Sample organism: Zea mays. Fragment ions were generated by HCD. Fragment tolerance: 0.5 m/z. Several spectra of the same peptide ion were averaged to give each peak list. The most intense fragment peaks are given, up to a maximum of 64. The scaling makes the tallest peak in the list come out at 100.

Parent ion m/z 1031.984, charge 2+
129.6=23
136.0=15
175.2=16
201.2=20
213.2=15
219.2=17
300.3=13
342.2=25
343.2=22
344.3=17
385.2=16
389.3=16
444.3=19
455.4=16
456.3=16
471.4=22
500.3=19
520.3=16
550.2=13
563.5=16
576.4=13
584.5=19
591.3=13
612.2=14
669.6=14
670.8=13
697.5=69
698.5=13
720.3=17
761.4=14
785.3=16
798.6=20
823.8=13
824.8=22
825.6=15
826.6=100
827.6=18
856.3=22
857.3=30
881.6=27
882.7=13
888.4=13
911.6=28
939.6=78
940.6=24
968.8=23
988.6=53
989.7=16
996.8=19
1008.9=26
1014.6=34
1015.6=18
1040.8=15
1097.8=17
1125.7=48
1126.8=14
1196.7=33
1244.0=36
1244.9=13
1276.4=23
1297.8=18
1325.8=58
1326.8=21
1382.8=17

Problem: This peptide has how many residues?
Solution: A total of 20 residues.

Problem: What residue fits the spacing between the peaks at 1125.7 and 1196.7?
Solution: The residue matching the gap of 71.0 is alanine (A), residue mass 71.0.

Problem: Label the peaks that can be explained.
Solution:
ion	m/z
y(2)	219.2
b(5)	471.4
b(6)	584.5
b(7)	697.5
b(8)	826.6
b(9)	939.6
b(10)	996.8
b(11)	1125.7
b(12)	1196.7
b(13)	1325.8
b(14)	1382.8
b(17)(2+)	857.3
y(7)-H2O	720.3
a(7)	669.6
a(8)	798.6
a(9)	911.6
a(13)	1297.8
b(7) isotope	698.5
b(8) isotope	827.6
b(9) isotope	940.6
b(11) isotope	1126.8
b(13) isotope	1326.8

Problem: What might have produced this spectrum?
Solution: RTAAALLEIGEAEGTDDMAE
Est. probability: 0.99